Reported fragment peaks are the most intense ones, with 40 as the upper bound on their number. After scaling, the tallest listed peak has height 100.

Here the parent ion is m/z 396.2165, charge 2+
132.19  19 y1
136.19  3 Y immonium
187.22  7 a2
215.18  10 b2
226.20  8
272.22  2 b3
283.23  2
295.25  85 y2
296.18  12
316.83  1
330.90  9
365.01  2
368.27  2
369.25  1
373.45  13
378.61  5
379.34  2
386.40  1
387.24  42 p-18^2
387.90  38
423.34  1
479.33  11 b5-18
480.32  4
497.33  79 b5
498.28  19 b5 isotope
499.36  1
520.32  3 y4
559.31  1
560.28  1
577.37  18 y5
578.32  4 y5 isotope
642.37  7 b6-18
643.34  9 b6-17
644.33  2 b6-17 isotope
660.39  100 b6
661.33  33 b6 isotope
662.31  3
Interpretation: TLGPQYL
Assignment confidence: 0.99
Mods: none
Elemental formula: C37H58N8O11
Calculated mass: 790.4225 Da
Mass error: -5.1 ppm
Share of listed intensity explained: 81%
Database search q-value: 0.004
Taxon: Homo sapiens
Neutral mass: 790.418 Da
Cleavage: one end was not made by the enzyme
Order not shown by the fragments: T1-L2, P4-Q5

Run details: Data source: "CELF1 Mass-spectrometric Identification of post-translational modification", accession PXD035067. This one is from Homo sapiens. The study asks how phosphorylation controls the stability of the RNA-binding protein CELF1 during epithelial-to-mesenchymal transition of breast epithelial cells. GFP-tagged CELF1 was expressed in MCF-10A cells treated with TGF-beta and the proteasome inhibitor MG-132, pulled down with GFP-trap, gel-purified and digested separately with trypsin or chymotrypsin to map post-translational modification sites. GFP-trap immunoprecipitation of GFP-CELF1, SDS-PAGE gel excision (50-120 kDa), trypsin or chymotrypsin digestion; nano-LC C18 45 min gradient, Orbitrap Fusion Lumos DDA top 30, CID ion trap MS/MS; Mascot search with phospho and GlyGly modifications. Sample conditions: strain: MCF-10A; material: cells, GFP-CELF1 immunoprecipitate gel band; genotype: overexpression of GFP-tagged wild-type CELF1; extract: chymotrypsin digest. The protease here was chymotrypsin. The fragmentation method was CID, and the measurements were made on Orbitrap Fusion Lumos. MS2 resolution: low (0.5 m/z tolerance).